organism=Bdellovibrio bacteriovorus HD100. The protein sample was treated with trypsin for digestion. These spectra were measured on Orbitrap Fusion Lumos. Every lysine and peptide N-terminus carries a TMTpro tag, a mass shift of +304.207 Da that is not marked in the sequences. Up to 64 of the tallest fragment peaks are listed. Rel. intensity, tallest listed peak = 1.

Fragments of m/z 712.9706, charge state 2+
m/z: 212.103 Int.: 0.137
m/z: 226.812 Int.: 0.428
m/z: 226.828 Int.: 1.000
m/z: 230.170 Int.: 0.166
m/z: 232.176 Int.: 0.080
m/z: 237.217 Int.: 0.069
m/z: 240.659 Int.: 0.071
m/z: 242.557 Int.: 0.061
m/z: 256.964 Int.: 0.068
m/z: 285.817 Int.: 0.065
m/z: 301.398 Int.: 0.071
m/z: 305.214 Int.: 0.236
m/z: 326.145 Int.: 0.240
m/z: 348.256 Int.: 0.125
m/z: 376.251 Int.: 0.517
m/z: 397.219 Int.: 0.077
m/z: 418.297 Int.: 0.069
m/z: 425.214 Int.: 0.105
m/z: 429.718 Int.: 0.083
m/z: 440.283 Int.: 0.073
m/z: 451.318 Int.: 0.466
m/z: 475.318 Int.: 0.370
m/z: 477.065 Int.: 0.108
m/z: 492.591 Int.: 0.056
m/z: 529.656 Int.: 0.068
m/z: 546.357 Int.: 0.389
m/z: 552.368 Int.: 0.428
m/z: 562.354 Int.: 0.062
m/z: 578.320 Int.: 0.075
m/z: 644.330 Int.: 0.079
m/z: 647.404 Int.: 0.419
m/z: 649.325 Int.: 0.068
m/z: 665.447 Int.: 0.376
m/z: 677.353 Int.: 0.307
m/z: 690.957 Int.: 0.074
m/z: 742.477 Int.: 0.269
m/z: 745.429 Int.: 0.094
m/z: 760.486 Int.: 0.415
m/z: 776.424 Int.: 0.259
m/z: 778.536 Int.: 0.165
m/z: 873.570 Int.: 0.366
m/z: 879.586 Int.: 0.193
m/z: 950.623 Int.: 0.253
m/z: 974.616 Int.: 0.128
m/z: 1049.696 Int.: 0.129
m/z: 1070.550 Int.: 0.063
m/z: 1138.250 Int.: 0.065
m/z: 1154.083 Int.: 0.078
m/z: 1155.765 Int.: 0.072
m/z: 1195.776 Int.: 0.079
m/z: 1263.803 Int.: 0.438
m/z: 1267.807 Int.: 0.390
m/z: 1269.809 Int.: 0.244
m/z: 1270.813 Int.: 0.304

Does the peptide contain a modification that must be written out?
No, none.

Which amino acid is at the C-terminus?
Lysine (K)

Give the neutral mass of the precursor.
1423.927 Da = 2 × (m/z − 1.00728).

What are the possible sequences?
AVATIITK
Estimated probability: 99%

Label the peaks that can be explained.
whole tag 305.21 | a1 348.26 | b1 376.25 | y1 451.32 | b2 475.32 | b3 546.36 | y2 552.37 | b4 647.40 | y3 665.45 | b5-H2O 742.48 | b5 760.49 | y4 778.54 | b6 873.57 | y5 879.59 | y6 950.62 | b7 974.62 | y7 1049.70